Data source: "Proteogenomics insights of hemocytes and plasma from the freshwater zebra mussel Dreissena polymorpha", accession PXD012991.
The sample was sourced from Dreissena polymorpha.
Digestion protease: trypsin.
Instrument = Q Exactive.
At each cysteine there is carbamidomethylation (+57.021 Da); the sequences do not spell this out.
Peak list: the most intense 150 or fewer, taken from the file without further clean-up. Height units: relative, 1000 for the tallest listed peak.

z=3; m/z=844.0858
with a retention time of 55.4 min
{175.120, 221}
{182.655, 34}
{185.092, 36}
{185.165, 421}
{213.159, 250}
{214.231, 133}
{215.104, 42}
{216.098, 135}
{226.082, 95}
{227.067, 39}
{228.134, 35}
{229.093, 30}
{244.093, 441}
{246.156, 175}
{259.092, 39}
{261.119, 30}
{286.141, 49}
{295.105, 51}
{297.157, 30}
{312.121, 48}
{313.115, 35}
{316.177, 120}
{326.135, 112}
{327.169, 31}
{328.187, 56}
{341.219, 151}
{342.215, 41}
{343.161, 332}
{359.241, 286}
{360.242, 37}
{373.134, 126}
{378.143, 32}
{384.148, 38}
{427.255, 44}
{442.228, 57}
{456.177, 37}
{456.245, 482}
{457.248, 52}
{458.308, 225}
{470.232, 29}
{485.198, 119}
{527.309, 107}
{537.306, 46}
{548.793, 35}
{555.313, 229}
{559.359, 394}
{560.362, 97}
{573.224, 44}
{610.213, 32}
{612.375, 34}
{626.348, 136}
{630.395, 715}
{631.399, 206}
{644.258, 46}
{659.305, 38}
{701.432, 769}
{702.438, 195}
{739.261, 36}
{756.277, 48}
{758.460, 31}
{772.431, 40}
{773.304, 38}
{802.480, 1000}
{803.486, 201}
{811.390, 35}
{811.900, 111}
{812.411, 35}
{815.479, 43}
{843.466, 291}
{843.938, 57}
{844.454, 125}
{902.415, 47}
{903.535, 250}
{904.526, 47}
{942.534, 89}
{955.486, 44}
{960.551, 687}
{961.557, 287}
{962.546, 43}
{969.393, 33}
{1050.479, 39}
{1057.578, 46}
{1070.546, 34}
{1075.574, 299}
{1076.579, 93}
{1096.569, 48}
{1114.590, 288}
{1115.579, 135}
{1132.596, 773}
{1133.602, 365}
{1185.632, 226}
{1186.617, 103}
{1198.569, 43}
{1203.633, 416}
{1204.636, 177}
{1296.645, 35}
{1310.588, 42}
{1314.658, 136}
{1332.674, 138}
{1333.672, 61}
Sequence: LVQDVANNTNEEAGDGTTAATVLAR [high, 99%]
Modifications: none
Molecular formula: C103H172N32O42
Explained intensity: 82%
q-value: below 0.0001
Stretches of unproven order: L1-V2, N7-T9, N10-E11
Annotated peaks: [(175.120, "y1"), (185.165, "a2"), (213.159, "b2"), (215.104, "internal DV"), (216.098, "internal NT"), (228.134, "internal VQ"), (229.093, "internal NN"), (244.093, "internal QD"), (246.156, "y2"), (259.092, "internal EE"), (286.141, "internal DVA"), (341.219, "b3"), (342.215, "y3-NH3"), (343.161, "internal VQD"), (359.241, "y3"), (360.242, "y3 M+1"), (373.134, "internal NEE"), (442.228, "internal VQDV"), (456.245, "b4"), (457.248, "b4 M+1"), (458.308, "y4"), (537.306, "b5-H2O"), (555.313, "b5"), (559.359, "y5"), (560.362, "y5 M+1"), (626.348, "b6"), (630.395, "y6"), (631.399, "y6 M+1"), (701.432, "y7"), (702.438, "y7 M+1"), (802.480, "y8"), (803.486, "y8 M+1"), (903.535, "y9"), (942.534, "y10-H2O"), (955.486, "b9"), (960.551, "y10"), (961.557, "y10 M+1"), (1075.574, "y11"), (1076.579, "y11 M+1"), (1114.590, "y12-H2O"), (1115.579, "y12-NH3"), (1132.596, "y12"), (1133.602, "y12 M+1"), (1185.632, "y13-H2O"), (1186.617, "y13-NH3"), (1198.569, "b11"), (1203.633, "y13"), (1204.636, "y13 M+1"), (1310.588, "b12-NH3"), (1314.658, "y14-H2O"), (1332.674, "y14"), (1333.672, "y14 M+1")]